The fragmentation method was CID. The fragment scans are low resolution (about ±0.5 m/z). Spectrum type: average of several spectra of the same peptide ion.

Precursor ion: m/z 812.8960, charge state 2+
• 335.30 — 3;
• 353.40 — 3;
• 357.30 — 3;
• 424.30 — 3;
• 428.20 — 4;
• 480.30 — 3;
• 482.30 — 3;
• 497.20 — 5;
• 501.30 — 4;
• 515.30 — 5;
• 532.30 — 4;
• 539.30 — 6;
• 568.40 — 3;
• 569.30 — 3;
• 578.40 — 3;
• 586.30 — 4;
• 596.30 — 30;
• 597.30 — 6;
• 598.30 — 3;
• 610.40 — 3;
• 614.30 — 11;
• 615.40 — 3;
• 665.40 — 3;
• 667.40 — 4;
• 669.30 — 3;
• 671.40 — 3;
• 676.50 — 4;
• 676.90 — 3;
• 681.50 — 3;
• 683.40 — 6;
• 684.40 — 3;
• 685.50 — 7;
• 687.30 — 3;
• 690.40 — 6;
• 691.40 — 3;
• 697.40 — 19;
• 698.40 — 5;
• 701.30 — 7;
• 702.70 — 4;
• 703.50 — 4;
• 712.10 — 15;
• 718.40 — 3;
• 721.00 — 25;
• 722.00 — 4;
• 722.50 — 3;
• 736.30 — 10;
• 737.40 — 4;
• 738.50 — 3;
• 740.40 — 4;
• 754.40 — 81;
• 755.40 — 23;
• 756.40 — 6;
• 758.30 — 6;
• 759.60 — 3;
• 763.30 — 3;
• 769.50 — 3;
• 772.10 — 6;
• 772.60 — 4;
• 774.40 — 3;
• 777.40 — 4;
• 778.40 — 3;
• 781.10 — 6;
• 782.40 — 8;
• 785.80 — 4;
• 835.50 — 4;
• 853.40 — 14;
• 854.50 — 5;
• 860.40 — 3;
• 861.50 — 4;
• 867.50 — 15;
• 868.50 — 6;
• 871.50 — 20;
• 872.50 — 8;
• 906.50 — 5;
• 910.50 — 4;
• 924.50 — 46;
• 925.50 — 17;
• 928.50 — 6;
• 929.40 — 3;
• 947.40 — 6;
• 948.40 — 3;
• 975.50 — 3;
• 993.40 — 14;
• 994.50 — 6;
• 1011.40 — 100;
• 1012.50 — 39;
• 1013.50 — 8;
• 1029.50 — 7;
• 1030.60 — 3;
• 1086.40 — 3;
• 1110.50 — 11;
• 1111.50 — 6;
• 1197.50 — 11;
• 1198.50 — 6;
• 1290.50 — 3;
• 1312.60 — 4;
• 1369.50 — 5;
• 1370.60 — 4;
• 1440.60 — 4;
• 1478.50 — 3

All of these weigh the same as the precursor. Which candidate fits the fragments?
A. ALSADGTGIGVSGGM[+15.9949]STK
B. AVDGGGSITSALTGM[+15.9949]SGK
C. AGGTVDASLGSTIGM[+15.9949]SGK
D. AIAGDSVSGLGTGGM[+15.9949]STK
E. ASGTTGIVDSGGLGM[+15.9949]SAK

The peptide is AIAGDSVSGLGTGGM[+15.9949]STK (D). Matched b and y ions stand at 16 for A, 6 for B, 5 for C, 28 for D and 4 for E.

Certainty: 0.99
Matched peaks: {"335.30": "y3", "428.20": "b5", "482.30": "y4", "515.30": "b6", "539.30": "y5", "586.30": "a7", "596.30": "y6 or b7-H2O", "614.30": "b7", "615.40": "b7 isotope", "683.40": "b8-H2O", "684.40": "b8-H2O isotope", "697.40": "y7", "698.40": "y7 isotope", "701.30": "b8", "712.10": "y16-H2O^2+", "721.00": "y16^2+", "736.30": "y8-H2O", "740.40": "b9-H2O", "754.40": "y8", "755.40": "y8 isotope", "758.30": "b9", "853.40": "b10-H2O", "854.50": "b10-H2O isotope", "867.50": "y9", "868.50": "y9 isotope", "871.50": "b10", "872.50": "b10 isotope", "906.50": "y10-H2O", "910.50": "b11-H2O", "924.50": "y10", "925.50": "y10 isotope", "928.50": "b11", "929.40": "b11 isotope", "993.40": "y11-H2O", "1011.40": "y11", "1012.50": "y11 isotope", "1029.50": "b12", "1030.60": "b12 isotope", "1086.40": "b13", "1110.50": "y12", "1111.50": "y12 isotope", "1197.50": "y13", "1198.50": "y13 isotope", "1290.50": "b15", "1312.60": "y14", "1440.60": "y16"}